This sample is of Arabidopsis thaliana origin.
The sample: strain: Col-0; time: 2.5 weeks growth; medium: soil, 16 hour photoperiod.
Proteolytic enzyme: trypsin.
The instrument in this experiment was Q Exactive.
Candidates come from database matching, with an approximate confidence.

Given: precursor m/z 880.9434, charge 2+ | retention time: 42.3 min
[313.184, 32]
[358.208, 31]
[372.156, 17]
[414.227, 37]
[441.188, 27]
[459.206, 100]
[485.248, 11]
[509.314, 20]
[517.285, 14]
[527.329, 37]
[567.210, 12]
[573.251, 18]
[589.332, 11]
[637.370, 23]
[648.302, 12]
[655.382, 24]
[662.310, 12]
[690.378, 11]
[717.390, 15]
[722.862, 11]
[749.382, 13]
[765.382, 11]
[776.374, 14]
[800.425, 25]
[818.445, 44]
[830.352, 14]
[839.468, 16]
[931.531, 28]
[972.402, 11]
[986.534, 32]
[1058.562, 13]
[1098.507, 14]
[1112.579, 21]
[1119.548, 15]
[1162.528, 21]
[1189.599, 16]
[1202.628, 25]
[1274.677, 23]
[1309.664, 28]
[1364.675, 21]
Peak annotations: 459.21 = y4 | 573.25 = y5 +N | 830.35 = y7 +QE | 414.23 = b4 | 655.38 = b6 +LQ | 818.45 = b7 +Y | 931.53 = b8 +I | 509.31 = b5-H2O | 637.37 = b6-H2O | 800.43 = b7-H2O
Peptide candidates:
1) TLQALQYIQENPDEV: very likely
Mods: none
Chemical formula: C77H121N19O28
Calculated mass: 1759.8628 Da
Intensity explained: 38%
Backbone bonds with an ion: 6 of 14
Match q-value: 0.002
Species: Arabidopsis thaliana
Precursor neutral mass: 1759.872 Da
Specificity: one end was not made by the enzyme